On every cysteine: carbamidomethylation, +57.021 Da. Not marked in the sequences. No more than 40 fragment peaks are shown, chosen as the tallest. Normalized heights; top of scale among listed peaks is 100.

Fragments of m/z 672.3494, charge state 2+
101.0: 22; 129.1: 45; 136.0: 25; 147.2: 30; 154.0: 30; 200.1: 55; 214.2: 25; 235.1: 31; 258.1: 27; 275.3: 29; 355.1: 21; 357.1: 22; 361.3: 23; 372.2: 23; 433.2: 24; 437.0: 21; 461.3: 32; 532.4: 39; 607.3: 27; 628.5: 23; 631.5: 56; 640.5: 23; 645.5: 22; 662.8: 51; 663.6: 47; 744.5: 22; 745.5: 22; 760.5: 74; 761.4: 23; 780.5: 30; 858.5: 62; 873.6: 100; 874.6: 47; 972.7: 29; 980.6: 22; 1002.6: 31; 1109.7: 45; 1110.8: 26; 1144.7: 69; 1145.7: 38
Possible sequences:
  AQGDVLEVAAGTGR: near certain, 99%
Formula: C55H94N18O21
Share of listed intensity explained: 45%
Bonds covered: 7 of 13
Neutral mass: 1342.684 Da
Order not fixed by the main ion series: A1-Q2, G3-D4, A10-R14
Peak annotations:
200.1  b2+
214.2  y2-H2O+
355.1  b4-NH3+
372.2  b4+
461.3  y5+
532.4  y6+
631.5  y7+
760.5  y8+
761.4  y8+ isotope
873.6  y9+
874.6  y9+ isotope
972.7  y10+
1144.7  y12+
1145.7  y12+ isotope

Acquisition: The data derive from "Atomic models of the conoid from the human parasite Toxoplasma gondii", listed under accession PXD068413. Material from Toxoplasma gondii was analysed. Proteins were cut into peptides with trypsin. Data were collected on Orbitrap Eclipse. Low-resolution MS/MS; allow 0.5 m/z on fragment masses.